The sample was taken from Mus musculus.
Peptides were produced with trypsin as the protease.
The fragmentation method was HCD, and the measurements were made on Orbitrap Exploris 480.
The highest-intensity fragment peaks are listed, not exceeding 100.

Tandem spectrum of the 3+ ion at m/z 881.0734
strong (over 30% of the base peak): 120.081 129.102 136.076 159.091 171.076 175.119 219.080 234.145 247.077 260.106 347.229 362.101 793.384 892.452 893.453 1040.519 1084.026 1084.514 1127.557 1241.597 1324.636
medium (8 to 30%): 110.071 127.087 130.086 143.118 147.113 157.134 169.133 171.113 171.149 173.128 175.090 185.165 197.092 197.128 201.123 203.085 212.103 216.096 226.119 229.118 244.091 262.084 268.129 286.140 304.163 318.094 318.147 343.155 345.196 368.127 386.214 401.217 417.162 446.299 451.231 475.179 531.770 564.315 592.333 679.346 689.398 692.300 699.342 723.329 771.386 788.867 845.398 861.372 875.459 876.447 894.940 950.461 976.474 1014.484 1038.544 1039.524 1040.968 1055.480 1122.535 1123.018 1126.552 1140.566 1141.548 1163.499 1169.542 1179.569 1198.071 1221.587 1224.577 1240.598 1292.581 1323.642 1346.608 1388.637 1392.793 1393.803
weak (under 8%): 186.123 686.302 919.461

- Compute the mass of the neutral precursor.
  2640.198 Da = 3 × (m/z − 1.00728).

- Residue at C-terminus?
  Lysine (K).

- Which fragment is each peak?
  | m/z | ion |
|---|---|
| 147.113 | y1 |
| 234.145 | y2 |
| 347.229 | y3 |
| 446.299 | y4 |
| 345.196 | y6^2 |
| 875.459 | y7 |
| 788.867 | y13^2 |
| 845.398 | y14^2 |
| 894.940 | y15^2 |
| 976.474 | y16^2 |
| 1040.519 | y17^2 |
| 1084.026 | y18^2 |
| 1140.566 | y19^2 |
| 1198.071 | y20^2 |
| 247.077 | b2 |
| 362.101 | b3 |
| 475.179 | b4 |
| 1221.587 | b10 |
| 129.102 | y1-H2O |
| 130.086 | y1-NH3 |
| 219.080 | a2 |
| 136.076 | Imm-Y |
| 159.091 | Imm-W |

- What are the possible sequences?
  DMDLSQYVIRGDDEEWNEVLSK, probability 99%

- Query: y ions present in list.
  y1, y2, y3, y4, y6, y7, y13, y14, y15, y16, y17, y18, y19 and y20.